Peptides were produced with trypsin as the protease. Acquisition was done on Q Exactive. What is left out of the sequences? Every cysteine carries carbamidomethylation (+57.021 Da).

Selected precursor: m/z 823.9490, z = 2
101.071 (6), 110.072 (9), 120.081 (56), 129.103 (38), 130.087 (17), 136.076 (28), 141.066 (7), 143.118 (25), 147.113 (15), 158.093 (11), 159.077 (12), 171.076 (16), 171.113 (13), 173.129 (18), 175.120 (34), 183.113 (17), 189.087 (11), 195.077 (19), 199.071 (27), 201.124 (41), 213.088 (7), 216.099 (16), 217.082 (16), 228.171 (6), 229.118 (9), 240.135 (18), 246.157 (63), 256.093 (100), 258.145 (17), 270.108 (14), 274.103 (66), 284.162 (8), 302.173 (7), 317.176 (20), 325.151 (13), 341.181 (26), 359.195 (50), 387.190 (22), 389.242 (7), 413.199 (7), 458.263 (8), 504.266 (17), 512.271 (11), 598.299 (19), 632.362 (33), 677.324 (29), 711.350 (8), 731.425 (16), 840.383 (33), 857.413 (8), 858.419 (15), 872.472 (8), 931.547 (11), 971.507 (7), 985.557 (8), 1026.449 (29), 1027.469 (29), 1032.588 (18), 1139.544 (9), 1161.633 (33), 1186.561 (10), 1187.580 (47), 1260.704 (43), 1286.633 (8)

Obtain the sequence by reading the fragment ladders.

The uncharged mass of the precursor at m/z 823.9490 (2+) is 1645.883 Da.

y-ion ladder, read starting at the C-terminus, from H2O plus a proton (19.018):
y1 147.113: +128.095 = K
y3 389.242: +242.129 = a gap that could be E + L/I, or K + N
y4 504.266: +115.024 = D
y5 632.362: +128.096 = K
y6 731.425: +99.063 = V
y8 931.547: +200.122 = a gap that could be L/I + S, or T + V
y9 1032.588: +101.041 = T
y10 1161.633: +129.045 = E
y11 1260.704: +99.071 = V
Beyond the last y ion, up to the whole peptide (MH+): 386.19 = a gap (residues unknown)

b series (read from the N-terminus; start 1.007, a proton):
b2 217.082: +216.075 = a gap that could be D + T, or E + S
b3 274.103: +57.021 = G
b4 387.190: +113.087 = L/I

Sequence with mass gaps: <gap 216.075>GLVET<gap 200.122>VKD<gap 242.129>K. Any L could be I.

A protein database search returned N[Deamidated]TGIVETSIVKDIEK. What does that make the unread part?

N[Deamidated]T weighs 216.075, for the gap of 216.075.
SI weighs 200.116, for the gap of 200.122.
IE weighs 242.127, for the gap of 242.129.
Peptide mass: 1645.877 Da (calculated).

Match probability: 95%
Matched peaks: 147.113 -> y1, 389.242 -> y3, 504.266 -> y4, 632.362 -> y5, 731.425 -> y6, 931.547 -> y8, 1032.588 -> y9, 1161.633 -> y10, 1260.704 -> y11, 217.082 -> b2, 274.103 -> b3, 387.190 -> b4, 129.103 -> y1-H2O, 130.087 -> y1-NH3, 258.145 -> y2-H2O, 199.071 -> b2-H2O, 256.093 -> b3-H2O, 189.087 -> a2, 359.195 -> a4, 284.162 -> int TSI-H2O, 302.173 -> int TSI